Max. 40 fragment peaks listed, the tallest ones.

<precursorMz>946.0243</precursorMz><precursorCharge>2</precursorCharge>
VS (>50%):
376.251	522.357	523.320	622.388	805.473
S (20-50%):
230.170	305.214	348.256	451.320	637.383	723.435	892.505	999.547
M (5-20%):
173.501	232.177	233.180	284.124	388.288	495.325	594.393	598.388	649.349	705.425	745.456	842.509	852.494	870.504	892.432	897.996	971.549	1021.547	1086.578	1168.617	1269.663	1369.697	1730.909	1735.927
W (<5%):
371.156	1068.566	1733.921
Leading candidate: [TMTpro]-RSVSASYQADAK[TMTpro]
Certainty: fairly confident, 90%
Calculated monoisotopic mass: 1890.0456 Da
Matched intensity: 36%
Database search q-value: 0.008
Observed mass: 1890.034 Da
Order not shown by the fragments: R1-A5, Y7-A9
Annotation: {"whole tag": 305.21, "y1": 451.32, "y2": 522.36, "y3": 637.38, "b5": 805.47, "b6": 892.51, "y6": 999.55, "y7-H2O": 1068.57, "y7": 1086.58, "b10": 1369.70}

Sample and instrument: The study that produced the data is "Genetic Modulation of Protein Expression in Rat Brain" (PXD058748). The sample was sourced from Rattus norvegicus. enzyme=trypsin. Instrument and fragmentation method: Orbitrap Fusion, HCD.